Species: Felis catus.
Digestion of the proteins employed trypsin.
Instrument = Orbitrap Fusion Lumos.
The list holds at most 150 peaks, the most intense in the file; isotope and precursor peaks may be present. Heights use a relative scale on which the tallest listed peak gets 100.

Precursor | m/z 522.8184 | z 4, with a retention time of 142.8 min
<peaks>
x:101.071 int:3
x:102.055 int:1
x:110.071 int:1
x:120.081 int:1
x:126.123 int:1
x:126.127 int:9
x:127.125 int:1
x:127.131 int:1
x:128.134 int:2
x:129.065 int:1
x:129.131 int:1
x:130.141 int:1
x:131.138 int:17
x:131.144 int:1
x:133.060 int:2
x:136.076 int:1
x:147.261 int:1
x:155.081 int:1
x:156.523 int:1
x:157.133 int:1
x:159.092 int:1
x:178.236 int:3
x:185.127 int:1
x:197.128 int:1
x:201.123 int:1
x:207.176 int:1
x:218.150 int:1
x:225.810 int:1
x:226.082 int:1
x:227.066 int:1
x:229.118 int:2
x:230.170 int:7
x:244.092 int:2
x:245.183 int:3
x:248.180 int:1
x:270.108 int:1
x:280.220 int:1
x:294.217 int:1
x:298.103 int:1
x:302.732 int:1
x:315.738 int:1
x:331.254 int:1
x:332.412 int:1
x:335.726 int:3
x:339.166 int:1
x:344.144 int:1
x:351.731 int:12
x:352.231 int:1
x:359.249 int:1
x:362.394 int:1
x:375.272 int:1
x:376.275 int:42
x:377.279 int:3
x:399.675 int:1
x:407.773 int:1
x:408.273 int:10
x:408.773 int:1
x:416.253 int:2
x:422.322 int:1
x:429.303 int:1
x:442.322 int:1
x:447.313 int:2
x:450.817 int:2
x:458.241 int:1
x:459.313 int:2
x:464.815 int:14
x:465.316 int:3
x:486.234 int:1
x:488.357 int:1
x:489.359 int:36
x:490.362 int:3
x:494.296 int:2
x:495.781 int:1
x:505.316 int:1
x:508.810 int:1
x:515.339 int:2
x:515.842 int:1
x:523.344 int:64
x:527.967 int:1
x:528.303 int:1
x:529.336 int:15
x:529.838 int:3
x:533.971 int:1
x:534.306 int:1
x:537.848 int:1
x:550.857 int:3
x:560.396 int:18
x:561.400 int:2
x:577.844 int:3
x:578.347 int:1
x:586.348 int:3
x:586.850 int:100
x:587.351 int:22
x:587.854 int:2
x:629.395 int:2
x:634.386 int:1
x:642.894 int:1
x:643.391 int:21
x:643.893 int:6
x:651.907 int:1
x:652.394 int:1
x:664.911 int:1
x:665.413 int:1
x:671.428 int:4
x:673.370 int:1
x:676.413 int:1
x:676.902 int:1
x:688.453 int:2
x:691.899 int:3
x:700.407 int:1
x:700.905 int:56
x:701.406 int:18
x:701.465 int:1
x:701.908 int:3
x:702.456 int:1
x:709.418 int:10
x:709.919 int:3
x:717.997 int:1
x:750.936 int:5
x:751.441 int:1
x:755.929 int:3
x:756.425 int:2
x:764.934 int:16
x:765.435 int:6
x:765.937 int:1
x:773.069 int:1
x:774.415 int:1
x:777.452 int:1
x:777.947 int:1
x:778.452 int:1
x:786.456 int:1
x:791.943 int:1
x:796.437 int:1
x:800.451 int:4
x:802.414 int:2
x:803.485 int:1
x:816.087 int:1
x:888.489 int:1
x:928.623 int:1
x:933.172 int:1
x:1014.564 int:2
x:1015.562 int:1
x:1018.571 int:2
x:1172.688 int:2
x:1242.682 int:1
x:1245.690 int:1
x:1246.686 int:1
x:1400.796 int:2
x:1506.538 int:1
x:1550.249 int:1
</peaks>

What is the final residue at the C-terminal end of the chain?
Lysine, symbol K.

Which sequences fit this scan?
(tmt)-K(tmt)DILEDLDQALK(tmt)
Estimated confidence: 99%

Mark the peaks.
376.275 -> y1, 489.359 -> y2, 245.183 -> y2²⁺, 560.396 -> y3, 688.453 -> y4, 803.485 -> y5, 294.217 -> b1²⁺, 702.456 -> b2, 351.731 -> b2²⁺, 408.273 -> b3²⁺, 928.623 -> b4, 464.815 -> b4²⁺, 529.336 -> b5²⁺, 1172.688 -> b6, 586.850 -> b6²⁺, 643.391 -> b7²⁺, 1400.796 -> b8, 700.905 -> b8²⁺, 764.934 -> b9²⁺, 800.451 -> b10²⁺, 359.249 -> y1-NH3, 671.428 -> y4-NH3, 786.456 -> y5-NH3, 1014.564 -> y7-NH3, 577.844 -> b6-H2O²⁺, 634.386 -> b7-H2O²⁺, 691.899 -> b8-H2O²⁺, 755.929 -> b9-H2O²⁺, 791.943 -> b10-NH3²⁺, 157.133 -> int. AL-CO, 185.127 -> int. AL, 201.123 -> int. DI-CO, 229.118 -> int. DI, 244.092 -> int. DQ, 344.144 -> int. DLD, 101.071 -> imm. Q, 102.055 -> imm. E, 230.170 -> cleaved tag, 126.123 -> reporter, 126.127 -> reporter, 127.125 -> reporter, 127.131 -> reporter, 128.134 -> reporter, 129.131 -> reporter, 130.141 -> reporter, 131.138 -> reporter, 131.144 -> reporter, 352.231 -> b2²⁺ isotope, 377.279 -> y1 isotope, 408.773 -> b3²⁺ isotope, 465.316 -> b4²⁺ isotope, 490.362 -> y2 isotope, 529.838 -> b5²⁺ isotope, 561.400 -> y3 isotope, 578.347 -> b6-H2O²⁺ isotope, 587.351 -> b6²⁺ isotope, 587.854 -> b6²⁺ 2nd isotope, 643.893 -> b7²⁺ isotope, 701.406 -> b8²⁺ isotope, 701.908 -> b8²⁺ 2nd isotope, 756.425 -> b9-H2O²⁺ isotope, 765.435 -> b9²⁺ isotope, 765.937 -> b9²⁺ 2nd isotope, 1015.562 -> y7-NH3 isotope

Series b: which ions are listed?
b1, b2, b3, b4, b5, b6, b7, b8, b9 and b10.

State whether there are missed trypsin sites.
1 (after K1).

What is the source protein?
Cystathionine gamma-lyase (CTH, A0ABI7Y2U1), residues 384 to 395.